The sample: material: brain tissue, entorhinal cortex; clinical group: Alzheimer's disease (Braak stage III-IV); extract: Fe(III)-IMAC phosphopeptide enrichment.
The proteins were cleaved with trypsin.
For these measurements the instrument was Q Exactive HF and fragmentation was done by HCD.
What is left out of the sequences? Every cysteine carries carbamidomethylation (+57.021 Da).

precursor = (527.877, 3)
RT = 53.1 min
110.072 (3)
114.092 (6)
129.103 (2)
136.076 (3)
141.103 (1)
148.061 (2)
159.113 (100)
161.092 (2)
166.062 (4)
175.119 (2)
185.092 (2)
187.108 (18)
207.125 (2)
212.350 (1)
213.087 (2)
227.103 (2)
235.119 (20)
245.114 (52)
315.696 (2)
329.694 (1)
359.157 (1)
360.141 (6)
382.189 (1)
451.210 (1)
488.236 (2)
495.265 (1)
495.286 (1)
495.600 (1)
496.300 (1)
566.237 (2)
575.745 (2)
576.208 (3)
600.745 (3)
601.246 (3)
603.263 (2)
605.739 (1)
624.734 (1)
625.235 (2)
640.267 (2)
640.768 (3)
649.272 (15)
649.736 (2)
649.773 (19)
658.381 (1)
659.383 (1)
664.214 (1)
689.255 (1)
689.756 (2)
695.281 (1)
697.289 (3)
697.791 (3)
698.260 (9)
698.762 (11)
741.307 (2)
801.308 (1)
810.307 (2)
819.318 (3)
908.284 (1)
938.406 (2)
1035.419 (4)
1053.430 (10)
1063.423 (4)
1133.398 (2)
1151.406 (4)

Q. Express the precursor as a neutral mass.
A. Using (m/z − 1.00728) × 3, the mass is 1580.609 Da.

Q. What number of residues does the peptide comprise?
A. Number of residues: 13.

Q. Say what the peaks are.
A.
- immonium H, 110.072
- y1, 148.061
- a2, 159.113
- internal-DP-CO, 185.092
- b2, 187.108
- internal-PH-CO, 207.125
- internal-DP, 213.087
- y2-H2O, 227.103
- internal-PH, 235.119
- y2, 245.114
- internal-DKD, 359.157
- y3, 360.141
- internal-PHF, 382.189
- y4, 488.236
- y10-H3PO4 2+, 600.745
- y10-H3PO4 2+ iso1, 601.246
- y5, 603.263
- y11-H3PO4 2+, 649.272
- y10 2+, 649.736
- y11-H3PO4 2+ iso1, 649.773
- internal-PHFS[Phospho]D, 664.214
- y11-H2O 2+, 689.255
- y11-H2O 2+ iso1, 689.756
- y11 2+, 698.260
- y11 2+ iso1, 698.762
- y9-H3PO4, 1063.423

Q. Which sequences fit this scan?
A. SVPHFS[Phospho]DEDKDPE
Assignment confidence: 0.99

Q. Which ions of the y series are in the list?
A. y1, y2, y3, y4, y5, y10 and y11.